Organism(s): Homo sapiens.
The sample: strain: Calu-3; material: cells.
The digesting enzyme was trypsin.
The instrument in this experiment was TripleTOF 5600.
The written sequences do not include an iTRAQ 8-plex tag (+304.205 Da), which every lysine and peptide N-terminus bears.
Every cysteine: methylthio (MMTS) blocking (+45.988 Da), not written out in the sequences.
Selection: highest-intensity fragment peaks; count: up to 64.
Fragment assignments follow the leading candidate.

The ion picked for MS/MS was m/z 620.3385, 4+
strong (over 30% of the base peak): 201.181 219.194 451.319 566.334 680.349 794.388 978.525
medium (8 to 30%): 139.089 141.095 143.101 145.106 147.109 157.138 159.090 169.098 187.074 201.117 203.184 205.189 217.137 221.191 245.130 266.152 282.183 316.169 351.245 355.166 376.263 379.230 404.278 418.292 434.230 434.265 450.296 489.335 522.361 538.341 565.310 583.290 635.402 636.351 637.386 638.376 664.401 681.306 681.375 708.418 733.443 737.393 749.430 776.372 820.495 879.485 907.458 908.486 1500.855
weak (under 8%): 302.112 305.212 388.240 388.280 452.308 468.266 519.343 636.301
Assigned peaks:
| m/z | ion |
|---|---|
| 451.32 | y1 +K |
| 566.33 | y2 +D |
| 637.39 | y3 +A |
| 708.42 | y4 +A |
| 1500.86 | y11 |
| 794.39 | b5 |
| 907.46 | b6 +L |
| 776.37 | b5-H2O |
| 266.15 | internal APP |
| 282.18 | internal LAP |
| 565.31 | internal PPALW |
| 583.29 | internal PALWD |
| 159.09 | imm. W |
| 305.21 | whole tag |
Putative IDs: {"ESDTGLAPPALWDLAADK": "probable"}
Mods: only the fixed ones; Precursor mass error: -0.6 ppm; Bond coverage: 7 of 17; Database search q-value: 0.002; Protein match: 26S proteasome regulatory subunit 7 (PSMC2, P35998); Residues: 67-84; Taxon: Homo sapiens; Residues whose order the peaks leave open: E1-G5, P8-L14